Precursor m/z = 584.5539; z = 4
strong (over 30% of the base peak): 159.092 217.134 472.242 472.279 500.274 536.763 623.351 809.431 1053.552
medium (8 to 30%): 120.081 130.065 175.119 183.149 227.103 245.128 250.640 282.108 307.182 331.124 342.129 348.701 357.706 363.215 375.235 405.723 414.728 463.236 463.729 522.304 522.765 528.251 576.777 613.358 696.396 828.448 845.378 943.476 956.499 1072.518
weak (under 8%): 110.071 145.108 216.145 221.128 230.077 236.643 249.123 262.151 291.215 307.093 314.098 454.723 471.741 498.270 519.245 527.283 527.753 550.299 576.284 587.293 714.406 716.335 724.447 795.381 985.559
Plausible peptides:
1) (itraq4)-AFHITNDEPIPFWTFLSR | 0.99
Precursor mass error: -2.3 ppm
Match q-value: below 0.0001
Protein: Sterol-4-alpha-carboxylate 3-dehydrogenase, decarboxylating (Nsdhl, Q9R1J0)
Order not shown by the fragments: P9-I10
Matched peaks: Imm-H = 110.071 | Imm-F = 120.081 | cleaved tag = 145.108 | Imm-W = 159.092 | y1 = 175.119 | b1 = 216.145 | int PF-CO = 217.134 | int TF-CO = 221.128 | int EP = 227.103 | int ND = 230.077 | int PF = 245.128 | int TF = 249.123 | b3^2 = 250.640 | y2 = 262.151 | b4^2 = 307.182 | int TND = 331.124 | int DEP = 342.129 | b5-H2O^2 = 348.701 | b5^2 = 357.706 | b2 = 363.215 | y3 = 375.235 | b6-H2O^2 = 405.723 | b6^2 = 414.728 | b7-H2O^2 = 463.236 | b7-NH3^2 = 463.729 | b7^2 = 472.242 | a3 = 472.279 | b3 = 500.274 | y4 = 522.304 | y8^2 = 527.283 | b8-H2O^2 = 527.753 | b8-NH3^2 = 528.251 | b8^2 = 536.763 | b9-H2O^2 = 576.284 | b9-NH3^2 = 576.777 | b4 = 613.358 | y5 = 623.351 | b5-H2O = 696.396 | b5 = 714.406 | y6 = 809.431 | b6 = 828.448 | b7 = 943.476 | y7 = 956.499 | y8 = 1053.552 | b8 = 1072.518

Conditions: The sample comes from Mus musculus. Recorded for this sample: material: sperm; itraq mix: Cmtm4 knockout and wild type. The protein sample was treated with trypsin for digestion. The spectra were recorded on Q Exactive.